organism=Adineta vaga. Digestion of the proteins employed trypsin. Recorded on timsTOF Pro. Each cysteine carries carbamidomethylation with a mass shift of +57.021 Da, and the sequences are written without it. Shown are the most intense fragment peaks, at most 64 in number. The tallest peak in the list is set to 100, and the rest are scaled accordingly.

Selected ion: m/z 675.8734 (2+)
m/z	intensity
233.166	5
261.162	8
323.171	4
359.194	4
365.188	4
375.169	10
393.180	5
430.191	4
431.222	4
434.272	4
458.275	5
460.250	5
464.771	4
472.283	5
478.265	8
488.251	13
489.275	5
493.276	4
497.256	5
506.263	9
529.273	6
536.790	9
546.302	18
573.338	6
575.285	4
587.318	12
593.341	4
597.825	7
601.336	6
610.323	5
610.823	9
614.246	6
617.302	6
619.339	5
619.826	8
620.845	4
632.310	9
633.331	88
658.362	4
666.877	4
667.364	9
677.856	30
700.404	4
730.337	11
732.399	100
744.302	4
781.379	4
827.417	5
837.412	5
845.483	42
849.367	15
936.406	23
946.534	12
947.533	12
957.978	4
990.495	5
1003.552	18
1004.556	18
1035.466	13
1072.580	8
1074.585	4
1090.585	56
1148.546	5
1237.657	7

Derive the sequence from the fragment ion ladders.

The 2+ precursor at m/z 675.8734 corresponds to a neutral mass of 1349.732 Da.

y ions in order from the C-terminus, measured from water plus a proton (19.018):
y(n) 489.275: +470.257 = a gap, not read here
y(n) 546.302: +57.027 = G
y(n) 633.331: +87.029 = S
y(n) 732.399: +99.068 = V
y(n) 845.483: +113.084 = L/I
y(n) 946.534: +101.051 = T
y(n) 1003.552: +57.018 = G
y(n) 1090.585: +87.033 = S
y(n) 1237.657: +147.072 = F
Whole peptide (MH+) minus the last y ion: 113.08 = L/I

b ladder from the N-terminus, baseline proton = 1.007:
b2 261.162: +260.155 = perhaps F + L/I (order unknown)
b(n) 506.263: +245.101 = perhaps M + N (order unknown)
b(n) 619.339: +113.076 = L/I

Combined: LFSGTLVSG{470.257}. These steps give only the mass of each gap. Read L as L or I.

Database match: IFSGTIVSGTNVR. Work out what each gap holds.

TNVR weighs 470.260, for the gap of 470.257.
The peptide's calculated mass is 1349.730 Da.

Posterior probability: 99%
Fragment annotation: 233.166 is a2, 261.162 is b2, 359.194 is internal SGTI, 464.771 is y9-H2O++, 478.265 is a5, 488.251 is b5-H2O, 489.275 is y4, 493.276 is y10-H2O++, 506.263 is b5, 529.273 is y5-NH3, 536.790 is y11-H2O++, 546.302 is y5, 601.336 is b6-H2O, 610.323 is y12-H2O++, 610.823 is y12-NH3++, 619.339 is b6, 633.331 is y6, 666.877 is precursor-H2O++, 667.364 is precursor-NH3++, 700.404 is b7-H2O, 732.399 is y7, 845.483 is y8, 946.534 is y9, 947.533 is y9 iso1, 1003.552 is y10, 1004.556 is y10 iso1, 1072.580 is y11-H2O, 1090.585 is y11, 1237.657 is y12